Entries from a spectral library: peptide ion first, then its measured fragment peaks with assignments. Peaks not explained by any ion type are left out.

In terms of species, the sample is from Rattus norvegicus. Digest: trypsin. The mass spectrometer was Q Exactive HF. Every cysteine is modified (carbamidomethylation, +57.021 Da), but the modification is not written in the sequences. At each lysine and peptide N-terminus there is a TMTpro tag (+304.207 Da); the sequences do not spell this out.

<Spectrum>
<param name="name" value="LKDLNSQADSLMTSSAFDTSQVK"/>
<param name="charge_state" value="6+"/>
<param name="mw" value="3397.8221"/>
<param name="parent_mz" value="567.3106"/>
<mass_to_charge>120.08 173.13 183.11 201.12 216.10 263.10 305.21 418.30 451.32 550.39 661.42 678.45 765.48 850.60 965.63 1078.71 1192.75 1261.78 1279.79 1379.85 1390.82 1407.85 1478.88 1576.89 1593.91 1662.93 1680.94 1776.01</mass_to_charge>
<rel>41 7 6 5 7 6 16 10 100 31 8 6 6 17 77 40 42 17 24 5 10 20 10 7 17 28 17 7</rel>
<assignment>"imm. F" "SL-CO internal" "SL-H2O internal" "SL internal" "SQ internal" "FD internal" "cleaved tag" "b_1" "y_1" "y_2" "y_3-NH3" "y_3" "y_4" "b_2" "b_3" "b_4" "b_5" "b_6-H2O" "b_6" "a_7" "b_7-NH3" "b_7" "b_8" "b_9-NH3" "b_9" "b_10-H2O" "b_10" "b_11-H2O"</assignment>
</Spectrum>
How sure: high

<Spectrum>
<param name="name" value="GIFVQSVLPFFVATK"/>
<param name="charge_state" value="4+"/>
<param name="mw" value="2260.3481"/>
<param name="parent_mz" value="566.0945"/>
<mass_to_charge>120.08 143.12 159.11 171.11 183.15 187.11 198.09 211.14 216.10 217.13 219.15 228.13 245.13 247.14 267.15 295.14 297.16 305.21 315.17 358.21 362.24 392.20 447.33 451.32 475.32 491.27 505.28 534.36 552.37 594.39 605.39 622.39 693.46 704.46 721.46 849.52 851.53 869.54 918.54 936.55 998.60 1007.62 1017.61 1035.62 1095.65 1113.66 1130.68 1148.70</mass_to_charge>
<rel>65 2 3 1 2 2 8 3 3 20 4 3 24 2 2 2 7 5 4 2 14 16 10 28 43 4 1 3 30 11 13 100 5 7 46 10 4 5 29 12 1 2 12 5 3 3 2 6</rel>
<assignment>"imm. F" "VA-CO internal" "SV-CO internal" "VA internal" "LP-CO internal" "SV internal" "QS-H2O internal" "LP internal" "QS internal" "PF-CO internal" "FV-CO internal" "VQ internal" "PF internal" "FV internal" "FF-CO internal" "FF internal" "VQS-H2O internal" "cleaved tag" "VQS internal" "LPF internal" "b_1" "PFF internal" "a_2" "y_1" "b_2" "PFFV internal" "LPFF internal" "y_2-H2O" "y_2" "a_3" "y_3-H2O" "b_3" "a_4" "y_4-H2O" "b_4" "b_5" "y_5-H2O" "y_5" "b_6-H2O" "b_6" "y_6-H2O" "a_7" "b_7-H2O" "b_7" "y_7-H2O" "y_7" "b_8-H2O" "b_8"</assignment>
</Spectrum>
How sure: high